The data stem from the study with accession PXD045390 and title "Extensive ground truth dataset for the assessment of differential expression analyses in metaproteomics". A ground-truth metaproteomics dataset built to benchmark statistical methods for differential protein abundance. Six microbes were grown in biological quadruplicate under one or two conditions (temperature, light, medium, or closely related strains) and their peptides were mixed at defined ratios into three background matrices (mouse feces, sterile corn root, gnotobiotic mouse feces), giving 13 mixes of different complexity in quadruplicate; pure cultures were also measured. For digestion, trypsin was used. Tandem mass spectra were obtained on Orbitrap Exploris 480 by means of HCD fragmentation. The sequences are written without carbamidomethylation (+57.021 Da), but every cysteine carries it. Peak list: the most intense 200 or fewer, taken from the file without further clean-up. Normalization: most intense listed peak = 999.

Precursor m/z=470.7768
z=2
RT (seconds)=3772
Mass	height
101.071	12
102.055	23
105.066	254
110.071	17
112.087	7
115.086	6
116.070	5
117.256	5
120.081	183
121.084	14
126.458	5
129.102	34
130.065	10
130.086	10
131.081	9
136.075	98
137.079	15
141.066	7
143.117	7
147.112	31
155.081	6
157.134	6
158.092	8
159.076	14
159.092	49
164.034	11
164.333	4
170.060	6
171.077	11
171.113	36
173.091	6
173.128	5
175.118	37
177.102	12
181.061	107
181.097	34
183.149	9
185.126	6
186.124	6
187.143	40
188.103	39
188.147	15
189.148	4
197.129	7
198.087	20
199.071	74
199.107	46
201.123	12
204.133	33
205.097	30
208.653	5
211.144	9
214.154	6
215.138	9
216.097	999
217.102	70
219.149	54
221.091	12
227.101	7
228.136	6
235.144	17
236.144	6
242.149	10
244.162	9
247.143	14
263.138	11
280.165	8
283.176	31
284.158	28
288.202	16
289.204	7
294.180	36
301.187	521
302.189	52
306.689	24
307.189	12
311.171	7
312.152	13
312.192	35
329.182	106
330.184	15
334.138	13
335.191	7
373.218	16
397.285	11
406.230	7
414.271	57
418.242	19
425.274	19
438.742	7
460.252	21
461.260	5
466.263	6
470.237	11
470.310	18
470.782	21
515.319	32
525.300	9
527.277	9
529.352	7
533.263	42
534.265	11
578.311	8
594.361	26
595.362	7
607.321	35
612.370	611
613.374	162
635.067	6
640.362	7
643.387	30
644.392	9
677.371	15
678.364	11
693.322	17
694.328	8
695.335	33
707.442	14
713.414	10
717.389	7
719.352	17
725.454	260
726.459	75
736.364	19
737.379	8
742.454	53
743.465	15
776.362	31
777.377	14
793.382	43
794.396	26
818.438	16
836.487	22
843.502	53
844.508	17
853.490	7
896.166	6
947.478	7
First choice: SQLPTLPGK (high)
Mods: none
Calculated mass: 939.5389 Da
Explained intensity: 66%
Backbone bonds with an ion: 7 of 8
Neutral mass: 939.539 Da
Order not shown by the fragments: S1-Q2
What each peak is:
b(2): 216.097
y(6): 612.370
y(3): 301.187
y(7): 725.454
y(6) iso1: 613.374
b(3): 329.182
y(7) iso1: 726.459
b(2)-NH3: 199.071
b(2) iso1: 217.102
y(4): 414.271
y(3) iso1: 302.189
internal-PT: 199.107
internal-TL-CO: 187.143
a(2): 188.103
internal-LPT-H2O: 294.180
internal-PT-CO: 171.113
internal-LPT: 312.192
internal-PT-H2O: 181.097
y(1)-H2O: 129.102
y(2): 204.133
y(5): 515.319
y(3)-H2O: 283.176
y(1): 147.112
y(3)-NH3: 284.158
y(6)-H2O: 594.361
y(6)^2+: 306.689
y(8)-NH3: 836.487
b(2)-H2O: 198.087
internal-LPTL: 425.274
b(3) iso1: 330.184
y(7)-H2O: 707.442
b(3)-NH3: 312.152
y(6)^2+ iso1: 307.189
immonium Q: 101.071
internal-QL: 242.149
y(1)-NH3: 130.086
internal-TL: 215.138
b(5): 527.277
internal-LP: 211.144
internal-LP-CO: 183.149
b(3)-H2O: 311.171
b(6): 640.362
y(6)-H2O iso1: 595.362
internal-TL-H2O: 197.129
internal-PG: 155.081
internal-QL-CO: 214.154
internal-PTLPG: 466.263
y(2)-H2O: 186.124
Likely co-fragmented peptide: FGEFSPTR, charge 2, m/z 470.73; its peaks: y(1) 175.118, b(2) 205.097, b(3) 334.138, y(3) 373.218, y(4) 460.252, y(5) 607.321, y(6) 736.364, y(7) 793.382